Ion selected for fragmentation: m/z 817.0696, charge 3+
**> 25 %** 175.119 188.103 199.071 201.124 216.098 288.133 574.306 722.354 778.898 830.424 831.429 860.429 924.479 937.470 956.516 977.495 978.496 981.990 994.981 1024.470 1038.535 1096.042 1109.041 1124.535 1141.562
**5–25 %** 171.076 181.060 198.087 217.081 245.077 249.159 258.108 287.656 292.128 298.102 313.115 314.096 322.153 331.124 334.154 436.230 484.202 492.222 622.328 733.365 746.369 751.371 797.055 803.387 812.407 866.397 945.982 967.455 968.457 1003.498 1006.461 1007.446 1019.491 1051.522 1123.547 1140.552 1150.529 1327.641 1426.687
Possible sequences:
- NTDIDK(+43.01)YIYLMALYDRNER, very likely, 85%
Modifications: carbamylation on K6 | Formula: C107H165N29O35S | Error: +5.1 ppm | Share of listed intensity explained: 39% | Bond coverage: 9 of 18 | Precursor neutral mass: 2448.187 Da | Residues whose order the peaks leave open: N1-T2, Y9-D15, R16-E18
Fragment ions:
  175.12 y1
  188.10 a2
  198.09 b2-18
  199.07 b2-17
  216.10 b2
  287.66 y4(2+)
  313.12 b3-18
  314.10 b3-17
  331.12 b3
  574.31 y4
  722.35 y11(2+)
  778.90 y12(2+)
  860.43 y13(2+)
  937.47 y14-17(2+)
  945.98 y14(2+)
  994.98 y15-17(2+)
  1003.50 y15(2+)
  1019.49 y8-17
  1051.52 y16-17(2+)
  1109.04 y17-17(2+)
  1150.53 y9-17
  1426.69 y11-17

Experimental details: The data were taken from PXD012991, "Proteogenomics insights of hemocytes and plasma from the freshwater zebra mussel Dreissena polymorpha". Sample from Dreissena polymorpha. The proteins had been digested by trypsin. MS instrument: Q Exactive.